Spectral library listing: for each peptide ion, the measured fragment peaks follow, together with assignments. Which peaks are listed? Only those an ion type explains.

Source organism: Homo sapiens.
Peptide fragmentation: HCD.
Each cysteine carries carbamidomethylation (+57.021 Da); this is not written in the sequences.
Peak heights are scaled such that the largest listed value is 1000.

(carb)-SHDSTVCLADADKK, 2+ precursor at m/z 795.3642
<129.10, 1000> (y1-H2O)
<133.04, 245> (immonium C(cam))
<147.11, 341> (y1)
<225.10, 684> (internal HD-CO)
<244.13, 299> (internal DK)
<250.09, 402> (b2-H2O)
<253.09, 426> (internal HD)
<268.10, 563> (b2)
<275.21, 917> (y2)
<340.13, 593> (internal HDS)
<383.13, 829> (b3)
<390.24, 343> (y3)
<460.19, 264> (internal CLAD)
<461.27, 571> (y4)
<470.16, 370> (b4)
<553.20, 553> (b5-H2O)
<571.21, 237> (b5)
<576.30, 441> (y5)
<647.34, 435> (y6)
<652.27, 290> (b6-H2O)
<760.42, 217> (y7)
<830.31, 294> (b7)
<920.45, 669> (y8)
<1019.52, 400> (y9)
<1120.57, 304> (y10)
<1207.60, 678> (y11)
<1322.63, 791> (y12)
Match confidence: near certain

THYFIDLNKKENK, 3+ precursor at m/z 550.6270
<110.07, 241> (immonium H)
<120.08, 96> (immonium F)
<129.10, 464> (y1-H2O)
<130.09, 66> (y1-NH3)
<136.08, 173> (immonium Y)
<147.11, 90> (y1)
<201.12, 90> (internal ID-CO)
<221.10, 67> (b2-H2O)
<229.12, 105> (internal ID)
<239.11, 1000> (b2)
<261.16, 85> (y2)
<283.14, 347> (internal YF-CO)
<311.14, 104> (internal YF)
<372.19, 73> (y3-H2O)
<402.18, 429> (b3)
<437.26, 189> (y7²⁺)
<500.28, 104> (y4-H2O)
<501.26, 56> (y4-NH3)
<518.30, 98> (y4)
<646.39, 77> (y5)
<760.43, 171> (y6)
<777.35, 176> (b6)
<873.53, 69> (y7)
<971.52, 85> (y8-NH3)
<988.54, 216> (y8)
Match confidence: near certain

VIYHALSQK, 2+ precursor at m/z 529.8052
<110.07, 157> (immonium H)
<129.10, 251> (y1-H2O)
<130.09, 114> (y1-NH3)
<136.08, 175> (immonium Y)
<147.11, 200> (y1)
<185.16, 969> (a2)
<209.10, 66> (internal HA)
<213.16, 443> (b2)
<257.16, 48> (y2-H2O)
<258.14, 68> (y2-NH3)
<273.13, 77> (internal YH-CO)
<301.13, 249> (internal YH)
<322.19, 53> (internal HAL)
<342.20, 395> (y6²⁺)
<362.20, 218> (y3)
<372.17, 156> (internal YHA)
<423.73, 577> (y7²⁺)
<475.29, 172> (y4)
<480.27, 220> (y8²⁺)
<485.25, 109> (internal IYHA)
<513.29, 84> (b4)
<546.32, 558> (y5)
<584.32, 149> (b5)
<665.37, 43> (y6-H2O)
<683.38, 451> (y6)
<697.40, 118> (b6)
<766.43, 47> (b7-H2O)
<784.44, 54> (b7)
<828.44, 46> (y7-H2O)
<829.43, 50> (y7-NH3)
<846.45, 1000> (y7)
<959.53, 80> (y8)
Match confidence: near certain